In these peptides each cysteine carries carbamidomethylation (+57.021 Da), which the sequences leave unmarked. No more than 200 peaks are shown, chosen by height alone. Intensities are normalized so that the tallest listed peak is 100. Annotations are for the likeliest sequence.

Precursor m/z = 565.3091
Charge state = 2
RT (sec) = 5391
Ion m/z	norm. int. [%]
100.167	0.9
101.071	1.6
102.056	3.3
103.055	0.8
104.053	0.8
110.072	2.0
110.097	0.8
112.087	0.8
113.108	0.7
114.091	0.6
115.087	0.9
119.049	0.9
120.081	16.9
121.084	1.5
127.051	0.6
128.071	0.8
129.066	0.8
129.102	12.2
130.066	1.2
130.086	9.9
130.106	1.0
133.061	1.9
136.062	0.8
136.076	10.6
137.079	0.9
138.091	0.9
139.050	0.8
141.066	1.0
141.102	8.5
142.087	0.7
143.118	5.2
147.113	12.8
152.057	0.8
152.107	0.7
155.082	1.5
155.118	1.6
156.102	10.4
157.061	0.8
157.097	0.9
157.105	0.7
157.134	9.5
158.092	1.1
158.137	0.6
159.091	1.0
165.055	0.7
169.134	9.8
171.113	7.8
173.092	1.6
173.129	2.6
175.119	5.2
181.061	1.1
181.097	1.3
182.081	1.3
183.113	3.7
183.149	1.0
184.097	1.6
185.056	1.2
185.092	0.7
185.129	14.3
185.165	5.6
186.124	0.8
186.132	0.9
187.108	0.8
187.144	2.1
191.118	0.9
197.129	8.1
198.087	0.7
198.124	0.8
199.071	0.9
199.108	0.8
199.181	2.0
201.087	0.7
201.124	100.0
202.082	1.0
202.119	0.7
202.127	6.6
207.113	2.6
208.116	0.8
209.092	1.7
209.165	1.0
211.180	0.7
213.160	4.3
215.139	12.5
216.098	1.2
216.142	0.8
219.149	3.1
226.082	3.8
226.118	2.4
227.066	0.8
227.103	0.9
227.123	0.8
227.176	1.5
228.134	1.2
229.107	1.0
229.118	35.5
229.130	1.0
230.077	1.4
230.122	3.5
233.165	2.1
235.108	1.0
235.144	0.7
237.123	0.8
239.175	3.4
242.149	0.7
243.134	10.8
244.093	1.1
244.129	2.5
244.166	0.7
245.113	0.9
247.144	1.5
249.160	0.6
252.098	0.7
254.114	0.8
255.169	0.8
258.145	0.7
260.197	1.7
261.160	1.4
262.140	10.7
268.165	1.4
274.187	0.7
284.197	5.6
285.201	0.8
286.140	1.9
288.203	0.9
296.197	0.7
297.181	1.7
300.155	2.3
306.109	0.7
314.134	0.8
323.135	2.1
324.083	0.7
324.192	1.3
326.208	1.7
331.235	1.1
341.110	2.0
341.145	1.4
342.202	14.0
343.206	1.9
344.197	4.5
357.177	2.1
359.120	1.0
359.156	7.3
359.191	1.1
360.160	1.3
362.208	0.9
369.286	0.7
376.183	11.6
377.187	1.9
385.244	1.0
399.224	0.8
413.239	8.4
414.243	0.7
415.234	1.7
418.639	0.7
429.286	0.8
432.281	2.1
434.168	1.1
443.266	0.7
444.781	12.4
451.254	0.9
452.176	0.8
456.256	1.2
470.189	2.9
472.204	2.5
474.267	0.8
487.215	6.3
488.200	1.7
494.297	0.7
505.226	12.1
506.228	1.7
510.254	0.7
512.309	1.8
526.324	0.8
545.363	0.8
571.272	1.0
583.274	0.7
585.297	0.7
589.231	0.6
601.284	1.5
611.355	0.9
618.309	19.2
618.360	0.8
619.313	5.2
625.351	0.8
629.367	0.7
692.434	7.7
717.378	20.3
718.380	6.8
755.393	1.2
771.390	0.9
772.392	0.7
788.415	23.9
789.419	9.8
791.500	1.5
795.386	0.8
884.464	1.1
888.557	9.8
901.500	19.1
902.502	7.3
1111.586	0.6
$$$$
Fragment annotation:
147.113 → y1
262.140 → y2
376.183 → y3
505.226 → y4
618.309 → y5
717.378 → y6
359.191 → y6++
788.415 → y7
901.500 → y8
451.254 → y8++
229.118 → b2
342.202 → b3
413.239 → b4
512.309 → b5
129.102 → y1-H2O
130.086 → y1-NH3
244.129 → y2-H2O
245.113 → y2-NH3
359.156 → y3-NH3
487.215 → y4-H2O
488.200 → y4-NH3
601.284 → y5-NH3
771.390 → y7-NH3
884.464 → y8-NH3
324.192 → b3-H2O
494.297 → b5-H2O
201.124 → a2
385.244 → a4
143.118 → int AV-CO
157.134 → int LA-CO
171.113 → int AV
185.129 → int LA
185.165 → int VL-CO
199.181 → int IL-CO
202.082 → int ND-CO
213.160 → int VL
215.139 → int LE-CO
216.098 → int EN-CO
226.082 → int EN-H2O
227.176 → int IL
230.077 → int ND
243.134 → int LE
244.093 → int EN
284.197 → int LAV
341.110 → int END-H2O
357.177 → int LEN
359.120 → int END
472.204 → int LEND
102.056 → imm(E)
130.106 → y1-H2O isotope
158.137 → int LA-CO isotope
186.132 → int LA isotope
202.127 → a2 isotope
216.142 → int LE-CO isotope
230.122 → b2 isotope
285.201 → int LAV isotope
343.206 → b3 isotope
360.160 → y3-NH3 isotope
377.187 → y3 isotope
414.243 → b4 isotope
506.228 → y4 isotope
619.313 → y5 isotope
718.380 → y6 isotope
772.392 → y7-NH3 isotope
789.419 → y7 isotope
902.502 → y8 isotope
Interpretation: DILAVLENDK [firm]
Modifications: none | Calculated monoisotopic mass: 1128.6027 Da | Precursor mass error: +0.9 ppm | Intensity explained: 67% | Bonds covered: 8 of 9 | Neutral mass: 1128.604 Da

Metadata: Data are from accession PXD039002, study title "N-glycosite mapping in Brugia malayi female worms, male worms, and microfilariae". The sample was obtained from Brugia malayi. The protease used was trypsin. Fragmentation was carried out by HCD, with Q Exactive as the instrument.